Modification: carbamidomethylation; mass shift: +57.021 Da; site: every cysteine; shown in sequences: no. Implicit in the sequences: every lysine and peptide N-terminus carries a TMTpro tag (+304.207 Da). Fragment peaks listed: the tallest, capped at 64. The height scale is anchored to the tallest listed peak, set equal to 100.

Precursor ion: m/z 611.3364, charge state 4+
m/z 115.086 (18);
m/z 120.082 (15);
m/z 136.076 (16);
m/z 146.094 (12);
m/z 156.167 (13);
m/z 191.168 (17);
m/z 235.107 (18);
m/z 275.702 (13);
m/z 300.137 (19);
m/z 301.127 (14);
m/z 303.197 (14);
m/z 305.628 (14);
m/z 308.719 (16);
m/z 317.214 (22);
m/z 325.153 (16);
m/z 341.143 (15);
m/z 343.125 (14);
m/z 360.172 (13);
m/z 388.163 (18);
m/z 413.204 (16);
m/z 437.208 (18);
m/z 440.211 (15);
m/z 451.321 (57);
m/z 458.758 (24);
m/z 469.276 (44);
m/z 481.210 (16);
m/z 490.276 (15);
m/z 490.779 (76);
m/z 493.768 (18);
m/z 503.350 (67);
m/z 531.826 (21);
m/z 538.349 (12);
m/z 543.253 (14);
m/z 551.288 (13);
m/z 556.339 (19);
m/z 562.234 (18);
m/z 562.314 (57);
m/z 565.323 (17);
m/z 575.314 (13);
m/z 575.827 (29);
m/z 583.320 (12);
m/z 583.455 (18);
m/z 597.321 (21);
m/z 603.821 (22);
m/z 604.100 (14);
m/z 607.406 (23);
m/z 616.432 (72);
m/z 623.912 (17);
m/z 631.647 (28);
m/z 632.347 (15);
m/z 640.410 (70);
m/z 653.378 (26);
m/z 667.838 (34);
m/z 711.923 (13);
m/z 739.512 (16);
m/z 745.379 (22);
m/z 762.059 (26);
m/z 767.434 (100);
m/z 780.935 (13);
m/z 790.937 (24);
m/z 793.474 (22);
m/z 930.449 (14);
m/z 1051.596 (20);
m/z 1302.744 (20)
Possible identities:
1. VVLMQCNIESVEEGVK (0.90)
Modifications: only the fixed ones
Calculated monoisotopic mass: 2441.3155 Da
Share of listed intensity explained: 16%
Bonds covered: 6 of 15
From protein: Nuclear receptor-binding protein (NRBP1, Q9UHY1)
Protein's organism: Homo sapiens
Order taken from the database: V1-V2, M4-E9, S10-E13
Labelled peaks: {"616.432": "b3", "503.350": "b2", "451.321": "y1", "607.406": "y3", "1051.596": "y7", "275.702": "y2(2+)"}

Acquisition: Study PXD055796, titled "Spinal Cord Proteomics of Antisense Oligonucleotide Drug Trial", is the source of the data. The sample was taken from Homo sapiens. Conditions of this sample: run type: fraction series; material: spinal cord tissue; extract: high-pH reversed-phase peptide fraction; fraction: 87. Cleaved with trypsin. The fragmentation method was HCD, and the measurements were made on Orbitrap Astral.